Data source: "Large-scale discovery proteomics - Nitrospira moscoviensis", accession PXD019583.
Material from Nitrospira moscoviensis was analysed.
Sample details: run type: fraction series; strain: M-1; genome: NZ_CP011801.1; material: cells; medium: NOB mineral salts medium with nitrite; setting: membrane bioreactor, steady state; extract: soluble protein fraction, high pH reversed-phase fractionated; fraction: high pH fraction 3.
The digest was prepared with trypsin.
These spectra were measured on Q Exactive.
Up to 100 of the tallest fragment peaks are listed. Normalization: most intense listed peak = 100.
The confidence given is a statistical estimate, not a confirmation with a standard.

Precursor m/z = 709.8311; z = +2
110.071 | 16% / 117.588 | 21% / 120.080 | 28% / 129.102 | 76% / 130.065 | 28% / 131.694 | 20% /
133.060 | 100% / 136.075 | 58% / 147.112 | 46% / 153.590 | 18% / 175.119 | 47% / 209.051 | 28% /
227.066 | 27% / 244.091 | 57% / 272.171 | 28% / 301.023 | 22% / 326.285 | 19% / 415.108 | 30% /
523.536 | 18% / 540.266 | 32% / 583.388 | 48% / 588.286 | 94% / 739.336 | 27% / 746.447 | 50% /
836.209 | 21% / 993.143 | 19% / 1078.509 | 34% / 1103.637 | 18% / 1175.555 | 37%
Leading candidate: DQPPELWDQYK (fairly confident, 90%)
Modifications: none
Precursor error: -2.6 ppm
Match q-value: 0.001
Protein match: Sulfate adenylyltransferase subunit 2 (cysD, A0A0K2GET3)
Protein positions: 155-165
Taxon: Nitrospira moscoviensis
Order not fixed by the main ion series: D1-Q2, P4-L6, W7-Y10
What each peak is:
129.102,y(1)-H2O
136.075,imm Y
147.112,y(1)
227.066,b(2)-NH3
244.091,b(2)
588.286,y(9) 2+
739.336,y(5)
1078.509,y(8)
1175.555,y(9)